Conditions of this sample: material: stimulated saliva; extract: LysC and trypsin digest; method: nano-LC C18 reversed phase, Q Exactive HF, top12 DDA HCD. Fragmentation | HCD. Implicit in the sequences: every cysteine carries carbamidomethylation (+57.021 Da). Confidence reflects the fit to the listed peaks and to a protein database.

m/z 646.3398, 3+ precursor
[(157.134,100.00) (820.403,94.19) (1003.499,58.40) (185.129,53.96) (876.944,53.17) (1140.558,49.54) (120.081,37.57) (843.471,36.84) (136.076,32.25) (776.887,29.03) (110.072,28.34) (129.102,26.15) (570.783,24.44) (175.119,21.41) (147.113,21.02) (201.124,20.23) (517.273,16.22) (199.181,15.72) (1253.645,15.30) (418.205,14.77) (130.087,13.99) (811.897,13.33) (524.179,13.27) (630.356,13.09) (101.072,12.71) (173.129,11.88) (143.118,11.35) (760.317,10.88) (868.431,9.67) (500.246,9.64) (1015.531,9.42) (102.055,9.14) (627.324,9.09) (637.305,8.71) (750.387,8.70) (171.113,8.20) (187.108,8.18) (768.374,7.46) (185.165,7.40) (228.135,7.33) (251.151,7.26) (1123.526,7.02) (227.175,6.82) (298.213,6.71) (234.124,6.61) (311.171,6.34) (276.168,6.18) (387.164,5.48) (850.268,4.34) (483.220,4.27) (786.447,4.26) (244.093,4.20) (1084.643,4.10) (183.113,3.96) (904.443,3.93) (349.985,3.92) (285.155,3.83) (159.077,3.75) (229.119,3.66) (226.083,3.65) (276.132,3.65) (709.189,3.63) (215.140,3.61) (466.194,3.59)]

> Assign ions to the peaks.
101.072 = imm Q, 102.055 = imm E, 110.072 = imm H, 157.134 = a2, 173.129 = int(LS-CO), 175.119 = y1, 183.113 = int(LS-H2O), 185.129 = b2, 199.181 = int(LL-CO), 201.124 = int(LS), 226.083 = int(NE-H2O), 227.175 = int(LL), 244.093 = int(NE), 251.151 = int(LH), 298.213 = b3, 387.164 = int(SGNQ), 418.205 = y3, 500.246 = y4-NH3, 517.273 = y4, 570.783 = y10 2+, 627.324 = y11 2+, 630.356 = y5, 768.374 = y14-NH3 2+, 776.887 = y14 2+, 786.447 = y7, 811.897 = y15-NH3 2+, 820.403 = y15 2+, 843.471 = y8, 868.431 = y16-NH3 2+, 876.944 = y16 2+, 1003.499 = y9, 1123.526 = y10-NH3, 1140.558 = y10, 1253.645 = y11

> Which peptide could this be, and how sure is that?
- ALLSGNQLHCGGVLVNER [secure, 99%]